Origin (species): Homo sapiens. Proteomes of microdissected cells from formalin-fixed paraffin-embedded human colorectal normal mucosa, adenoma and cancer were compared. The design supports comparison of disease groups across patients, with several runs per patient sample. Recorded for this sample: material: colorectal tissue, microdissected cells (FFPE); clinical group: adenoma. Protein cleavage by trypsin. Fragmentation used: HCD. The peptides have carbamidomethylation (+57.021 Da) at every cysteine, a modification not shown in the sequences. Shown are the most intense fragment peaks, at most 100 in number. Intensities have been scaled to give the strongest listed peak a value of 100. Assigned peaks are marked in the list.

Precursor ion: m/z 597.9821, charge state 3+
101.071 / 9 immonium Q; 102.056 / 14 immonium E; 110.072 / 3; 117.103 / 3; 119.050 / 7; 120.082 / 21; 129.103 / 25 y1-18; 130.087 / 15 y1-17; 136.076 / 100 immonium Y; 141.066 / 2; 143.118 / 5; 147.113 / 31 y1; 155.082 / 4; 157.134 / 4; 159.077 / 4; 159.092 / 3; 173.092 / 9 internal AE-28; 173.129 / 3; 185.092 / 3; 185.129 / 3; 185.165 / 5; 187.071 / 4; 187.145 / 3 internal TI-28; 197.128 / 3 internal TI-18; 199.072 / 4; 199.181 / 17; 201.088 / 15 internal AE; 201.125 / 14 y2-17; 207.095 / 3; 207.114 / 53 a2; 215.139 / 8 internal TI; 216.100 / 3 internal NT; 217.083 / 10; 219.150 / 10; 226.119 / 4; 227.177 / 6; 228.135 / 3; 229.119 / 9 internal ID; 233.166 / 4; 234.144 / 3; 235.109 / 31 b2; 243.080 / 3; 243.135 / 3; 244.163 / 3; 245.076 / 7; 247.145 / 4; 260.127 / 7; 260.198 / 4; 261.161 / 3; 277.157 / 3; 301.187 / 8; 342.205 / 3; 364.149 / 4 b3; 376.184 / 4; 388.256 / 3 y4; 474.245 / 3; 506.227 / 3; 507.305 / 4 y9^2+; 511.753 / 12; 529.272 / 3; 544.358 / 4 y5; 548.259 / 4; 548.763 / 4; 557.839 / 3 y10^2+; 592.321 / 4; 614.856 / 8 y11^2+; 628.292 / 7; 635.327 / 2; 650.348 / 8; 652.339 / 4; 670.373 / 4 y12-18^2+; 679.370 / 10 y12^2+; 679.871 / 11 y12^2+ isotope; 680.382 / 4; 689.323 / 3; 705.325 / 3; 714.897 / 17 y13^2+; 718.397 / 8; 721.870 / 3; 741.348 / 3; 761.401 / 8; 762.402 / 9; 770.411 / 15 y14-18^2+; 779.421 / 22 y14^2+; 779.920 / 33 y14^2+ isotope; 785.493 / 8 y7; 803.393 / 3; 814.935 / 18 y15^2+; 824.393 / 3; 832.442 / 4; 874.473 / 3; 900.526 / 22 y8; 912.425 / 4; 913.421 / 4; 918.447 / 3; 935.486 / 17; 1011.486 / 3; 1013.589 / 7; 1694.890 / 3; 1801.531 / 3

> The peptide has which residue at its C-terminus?
Lysine, i.e. K.

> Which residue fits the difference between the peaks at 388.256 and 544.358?
With a residue mass of 156.101, arginine (R) matches the gap of 156.102.

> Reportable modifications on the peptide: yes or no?
No modifications to list.

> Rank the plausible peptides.
1. YAEAENTIDQLRLGAK (prob. 99%)

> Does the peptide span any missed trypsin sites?
Missed cleavages: 1; C-terminal to R12.

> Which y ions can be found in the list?
y1, y4, y5, y7, y8, y9, y10, y11, y12, y13, y14 and y15.

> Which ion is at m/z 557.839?
Peak m/z 557.839 -> y10^2+: the last 10 residues (TIDQLRLGAK), charge 2+.

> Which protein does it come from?
Microtubule organization protein AKNA (AKNA, Q7Z591), residues 457 to 472.